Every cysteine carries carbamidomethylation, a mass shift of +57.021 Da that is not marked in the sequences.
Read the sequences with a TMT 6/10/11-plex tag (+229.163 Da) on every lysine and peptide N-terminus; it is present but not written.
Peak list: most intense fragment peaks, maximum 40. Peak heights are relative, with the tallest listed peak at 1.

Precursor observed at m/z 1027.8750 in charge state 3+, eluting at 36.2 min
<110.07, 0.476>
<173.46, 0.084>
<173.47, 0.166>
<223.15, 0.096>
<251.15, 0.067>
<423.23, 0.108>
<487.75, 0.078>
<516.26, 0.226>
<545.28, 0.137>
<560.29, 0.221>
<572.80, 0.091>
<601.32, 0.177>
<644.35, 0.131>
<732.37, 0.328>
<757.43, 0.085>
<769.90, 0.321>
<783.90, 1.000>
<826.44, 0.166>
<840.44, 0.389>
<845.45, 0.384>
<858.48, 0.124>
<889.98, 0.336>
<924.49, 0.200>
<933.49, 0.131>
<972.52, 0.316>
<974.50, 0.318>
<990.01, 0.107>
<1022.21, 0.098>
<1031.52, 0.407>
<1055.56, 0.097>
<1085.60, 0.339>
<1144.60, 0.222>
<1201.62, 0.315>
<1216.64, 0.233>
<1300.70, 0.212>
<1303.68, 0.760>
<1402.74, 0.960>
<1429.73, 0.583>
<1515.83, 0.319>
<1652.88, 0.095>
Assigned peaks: {"y4": 545.28, "y5": 644.35, "y6": 757.43, "y7": 858.48, "y8": 972.52, "y9": 1085.60, "y10": 1216.64, "y11": 1303.68, "y12": 1402.74, "y13": 1515.83, "y14": 1652.88, "b4": 560.29, "b6": 732.37, "b7": 845.45, "b8": 974.50, "b9": 1031.52, "b10": 1144.60, "b11": 1201.62, "b12": 1300.70, "b13": 1429.73, "b14++": 783.90, "b15++": 840.44, "b16++": 889.98, "b17++": 933.49, "b19++": 1055.56, "b17-H2O++": 924.49, "b18-H2O++": 990.01, "precursor-NH3+++": 1022.21, "HI-CO internal": 223.15, "HI internal": 251.15, "immonium H": 110.07}
Proposed sequence: GTGDTAIEGLGVEHIVSMLNTLVQNQR [99%]
Formula: C128[13C]4H222N37[15N]O44S
Mass error: -3.1 ppm
Protein match: Gylcosyl hydrolase 115 C-terminal domain-containing protein (CTHT_0018210, G0S2R7)
Residues: 364-390
Taxon: Chaetomium thermophilum
Precursor neutral mass: 3080.603 Da
Stretches of unproven order: G1-D4, T5-A6, Q24-R27

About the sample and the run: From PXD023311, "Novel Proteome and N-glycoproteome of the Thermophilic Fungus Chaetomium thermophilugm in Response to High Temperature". The sample was sourced from Thermochaetoides thermophila. Conditions of this sample: strain: CGMCC 3.17990; material: mycelium; medium: CCM medium; time: 3 days growth; temperature: 30, 50 and 55 °C mixed in one TMT set; fraction: 3. For digestion, trypsin was used. How were the spectra acquired? On Q Exactive Plus, using HCD.